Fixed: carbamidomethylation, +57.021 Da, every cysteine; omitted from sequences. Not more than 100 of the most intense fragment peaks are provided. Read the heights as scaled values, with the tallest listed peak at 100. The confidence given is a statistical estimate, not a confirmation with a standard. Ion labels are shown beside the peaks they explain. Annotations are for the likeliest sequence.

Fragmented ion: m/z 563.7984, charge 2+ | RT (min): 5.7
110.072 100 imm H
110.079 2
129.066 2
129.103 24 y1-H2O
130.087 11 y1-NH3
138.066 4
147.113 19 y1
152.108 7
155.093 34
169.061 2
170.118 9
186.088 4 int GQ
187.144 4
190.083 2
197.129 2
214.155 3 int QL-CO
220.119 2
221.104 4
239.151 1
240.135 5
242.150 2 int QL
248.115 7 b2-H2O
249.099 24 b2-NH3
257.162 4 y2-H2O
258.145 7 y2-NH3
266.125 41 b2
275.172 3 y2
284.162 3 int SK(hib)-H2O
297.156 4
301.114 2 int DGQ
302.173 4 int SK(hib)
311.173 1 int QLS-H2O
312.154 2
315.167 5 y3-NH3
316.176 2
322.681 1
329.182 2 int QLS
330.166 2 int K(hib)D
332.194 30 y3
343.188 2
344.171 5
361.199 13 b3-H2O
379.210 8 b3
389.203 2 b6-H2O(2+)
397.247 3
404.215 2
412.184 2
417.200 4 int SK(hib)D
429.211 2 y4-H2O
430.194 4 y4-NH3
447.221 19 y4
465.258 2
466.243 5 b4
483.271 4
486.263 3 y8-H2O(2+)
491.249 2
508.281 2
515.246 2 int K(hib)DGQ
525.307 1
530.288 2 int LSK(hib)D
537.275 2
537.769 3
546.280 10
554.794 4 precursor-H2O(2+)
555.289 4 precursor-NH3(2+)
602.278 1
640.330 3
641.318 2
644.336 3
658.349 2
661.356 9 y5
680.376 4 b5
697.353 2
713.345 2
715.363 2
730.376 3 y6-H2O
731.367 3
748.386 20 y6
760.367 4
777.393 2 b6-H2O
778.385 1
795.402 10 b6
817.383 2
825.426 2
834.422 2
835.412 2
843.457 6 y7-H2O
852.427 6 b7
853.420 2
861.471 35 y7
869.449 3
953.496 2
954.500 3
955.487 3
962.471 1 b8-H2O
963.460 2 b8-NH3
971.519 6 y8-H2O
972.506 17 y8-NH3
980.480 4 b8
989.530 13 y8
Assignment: HQLSK(hib)DGQK, probability 90%
Elemental formula: C47H79N15O17
Theoretical neutral mass: 1125.5778 Da
Share of listed intensity explained: 75%
Backbone bonds with an ion: 8 of 8
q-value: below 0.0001
Protein match: Mitochondrial glutamate carrier 1 (Slc25a22, Q9D6M3)
Position in protein: 92-100
Organism: Mus musculus
Observed mass: 1125.582 Da

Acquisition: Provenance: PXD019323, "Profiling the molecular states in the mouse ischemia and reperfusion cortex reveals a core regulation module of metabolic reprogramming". Sample organism: Mus musculus. Proteolytic enzyme: trypsin. Run on Q Exactive Plus, fragmented with HCD.